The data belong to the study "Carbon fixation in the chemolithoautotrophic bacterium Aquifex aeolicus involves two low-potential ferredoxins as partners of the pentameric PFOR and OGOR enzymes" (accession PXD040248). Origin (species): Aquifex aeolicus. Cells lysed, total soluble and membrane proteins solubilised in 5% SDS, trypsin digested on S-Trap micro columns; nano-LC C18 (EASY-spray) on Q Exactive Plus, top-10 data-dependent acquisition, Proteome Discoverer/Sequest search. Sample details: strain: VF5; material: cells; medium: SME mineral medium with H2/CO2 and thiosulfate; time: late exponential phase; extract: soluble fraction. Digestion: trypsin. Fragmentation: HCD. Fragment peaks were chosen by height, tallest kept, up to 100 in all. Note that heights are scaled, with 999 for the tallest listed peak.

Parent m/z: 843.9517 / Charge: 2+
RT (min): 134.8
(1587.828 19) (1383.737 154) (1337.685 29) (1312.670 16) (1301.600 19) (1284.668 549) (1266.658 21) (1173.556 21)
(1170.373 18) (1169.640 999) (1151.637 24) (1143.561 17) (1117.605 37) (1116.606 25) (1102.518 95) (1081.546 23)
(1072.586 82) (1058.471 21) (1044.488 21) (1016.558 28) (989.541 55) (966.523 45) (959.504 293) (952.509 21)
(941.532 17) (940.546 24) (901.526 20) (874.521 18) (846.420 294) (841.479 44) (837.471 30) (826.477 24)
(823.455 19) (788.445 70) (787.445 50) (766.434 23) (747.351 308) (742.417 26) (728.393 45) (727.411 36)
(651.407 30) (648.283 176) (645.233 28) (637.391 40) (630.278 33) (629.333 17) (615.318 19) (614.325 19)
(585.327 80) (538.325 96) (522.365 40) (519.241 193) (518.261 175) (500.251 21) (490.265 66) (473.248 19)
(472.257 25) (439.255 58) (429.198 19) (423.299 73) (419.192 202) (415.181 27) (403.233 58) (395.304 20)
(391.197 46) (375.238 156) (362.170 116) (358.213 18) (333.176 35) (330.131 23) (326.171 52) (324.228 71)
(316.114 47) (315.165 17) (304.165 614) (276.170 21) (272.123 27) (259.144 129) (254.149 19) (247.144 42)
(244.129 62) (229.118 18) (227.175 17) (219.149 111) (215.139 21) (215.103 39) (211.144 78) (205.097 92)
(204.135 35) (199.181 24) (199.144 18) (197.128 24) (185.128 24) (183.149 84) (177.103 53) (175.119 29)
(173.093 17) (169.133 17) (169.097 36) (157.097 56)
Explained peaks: y2 +GK at 204.135; y3 +E at 333.176; y5 +GE at 519.241; y6 +E at 648.283; y7 +V at 747.351; y8 +V at 846.420; y9 +L at 959.504; y10 +I at 1072.586; y11 +P at 1169.640; y11^2 at 585.327; y12 +D at 1284.668; y13 +V at 1383.737; y15 +GF at 1587.828; b2 +VG at 157.097; b3 +F at 304.165; b4 +V at 403.233; b5 +D at 518.261; b6 +P at 615.318; b7 +I at 728.393; b8 +L at 841.479; b9 +V at 940.546; y3-18 at 315.165; y6-18 at 630.278; y11-18 at 1151.637; y12-18 at 1266.658; b5-18 at 500.251; a3 at 276.170; a4 at 375.238; a5 at 490.265; int. GF-28 at 177.103; int. PI-28 at 183.149; int. VV at 199.144; int. IL-28 at 199.181; int. GF at 205.097; int. PI at 211.144; int. VD at 215.103; int. FV-28 at 219.149; int. IL at 227.175; int. VE at 229.118; int. FV at 247.144; int. EGE at 316.114; int. PIL at 324.228; int. DPI at 326.171; int. FVD at 362.170; int. VEGE at 415.181; int. GFVD at 419.192; int. PILV at 423.299; int. DPIL at 439.255; int. PILVV at 522.365; int. PILVVE at 651.407
Proposed peptide: VGFVDPILVVEGEEGK
P(correct): 99%
PTMs: none | Chemical formula: C77H123N17O25 | Theoretical neutral mass: 1685.8876 Da | Mass error: +0.7 ppm | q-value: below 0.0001 | Taxon: Aquifex aeolicus | Observed mass: 1685.889 Da | Stretches of unproven order: G12-E13, G15-K16